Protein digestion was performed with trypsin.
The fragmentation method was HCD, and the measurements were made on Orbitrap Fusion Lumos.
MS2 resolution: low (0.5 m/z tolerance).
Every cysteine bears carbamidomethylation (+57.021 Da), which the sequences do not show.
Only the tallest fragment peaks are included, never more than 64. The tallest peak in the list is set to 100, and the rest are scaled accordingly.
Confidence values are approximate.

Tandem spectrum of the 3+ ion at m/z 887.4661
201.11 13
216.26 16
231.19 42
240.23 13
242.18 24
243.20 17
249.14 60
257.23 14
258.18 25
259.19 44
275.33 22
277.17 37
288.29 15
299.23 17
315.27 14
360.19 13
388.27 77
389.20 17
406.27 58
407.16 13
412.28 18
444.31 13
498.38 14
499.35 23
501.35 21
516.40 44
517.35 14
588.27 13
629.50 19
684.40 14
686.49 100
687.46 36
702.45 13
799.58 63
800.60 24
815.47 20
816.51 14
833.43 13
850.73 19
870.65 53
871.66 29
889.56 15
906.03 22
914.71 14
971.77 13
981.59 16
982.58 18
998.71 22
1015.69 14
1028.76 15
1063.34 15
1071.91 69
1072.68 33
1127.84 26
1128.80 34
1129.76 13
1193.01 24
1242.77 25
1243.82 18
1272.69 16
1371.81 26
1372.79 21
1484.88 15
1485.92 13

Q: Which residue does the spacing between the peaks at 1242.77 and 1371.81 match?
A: Here the gap is 129.04, a match for glutamate (E) with its residue mass of 129.04.

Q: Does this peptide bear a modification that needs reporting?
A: None.

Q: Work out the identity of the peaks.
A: y2 +QK = 275.33, y3 +L = 388.27, y4 +Q = 516.40, y5 +I = 629.50, y5^2 = 315.27, y6 +G = 686.49, y7 +L = 799.58, y8 +A = 870.65, y9 +Q = 998.71, y10 +E = 1127.84, y11 +D = 1242.77, y12 +E = 1371.81, y13 +I = 1484.88, y15^2 +SK = 850.73, y16^2 +Q = 914.71, y19^2 +SNL = 1071.91, y21^2 +EI = 1193.01, b2 +EF = 277.17, b3 +E = 406.27, b7 = 833.43, y2-H2O = 257.23, y4-H2O = 498.38, y4-NH3 = 499.35, b2-H2O = 259.19, b4-H2O = 501.35, b5-H2O = 588.27, b6-H2O = 702.45, b7-H2O = 815.47, b11-NH3 = 1272.69, a2 = 249.14, y3+i = 389.20, b3+i = 407.16, y4+i = 517.35, y6+i = 687.46, y7+i = 800.60, y8+i = 871.66, y11+i = 1243.82, y12+i = 1372.79, y13+i = 1485.92

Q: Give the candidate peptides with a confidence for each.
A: EFEISNLQSKIEDEQALGIQLQK
Confidence: 0.99

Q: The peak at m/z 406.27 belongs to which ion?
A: It is b3 at m/z 406.27: the first 3 residues (EFE), charge 1+.

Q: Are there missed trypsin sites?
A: Cleavage did not occur after K10; the total is 1.

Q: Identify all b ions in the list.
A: b2, b3 and b7.

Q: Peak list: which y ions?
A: y2, y3, y4, y5, y6, y7, y8, y9, y10, y11, y12, y13, y15, y16, y19 and y21.